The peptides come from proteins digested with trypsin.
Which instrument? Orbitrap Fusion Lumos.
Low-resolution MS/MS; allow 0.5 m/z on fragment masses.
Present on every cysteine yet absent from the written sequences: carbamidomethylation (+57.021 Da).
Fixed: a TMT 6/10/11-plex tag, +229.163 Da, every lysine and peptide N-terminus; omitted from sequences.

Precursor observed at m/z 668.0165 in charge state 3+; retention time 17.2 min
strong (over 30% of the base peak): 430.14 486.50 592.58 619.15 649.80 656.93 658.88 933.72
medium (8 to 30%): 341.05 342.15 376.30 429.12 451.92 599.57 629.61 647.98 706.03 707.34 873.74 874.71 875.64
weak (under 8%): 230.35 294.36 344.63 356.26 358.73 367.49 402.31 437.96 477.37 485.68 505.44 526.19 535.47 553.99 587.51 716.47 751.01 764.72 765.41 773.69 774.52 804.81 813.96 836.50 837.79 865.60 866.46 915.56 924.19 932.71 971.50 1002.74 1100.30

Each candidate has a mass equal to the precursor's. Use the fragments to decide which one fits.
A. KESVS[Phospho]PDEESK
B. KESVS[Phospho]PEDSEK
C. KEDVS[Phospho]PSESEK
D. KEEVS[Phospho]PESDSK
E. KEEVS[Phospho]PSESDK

Answer: B
The counts of b and y ions that match are 14 for A, 17 for B, 9 for C, 6 for D and 8 for E.

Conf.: firm
Peak annotations: y1 (376.30), y2 (505.44), y3 (592.58), y4 (707.34), y5 (836.50), y6 (933.72), b1 (587.51), b2 (716.47), b3^2+ (402.31), b4^2+ (451.92), b8^2+ (706.03), y6-H2O (915.56), b5-H3PO4^2+ (486.50), b7-H3PO4^2+ (599.57), b8-H3PO4^2+ (656.93), a4 (874.71)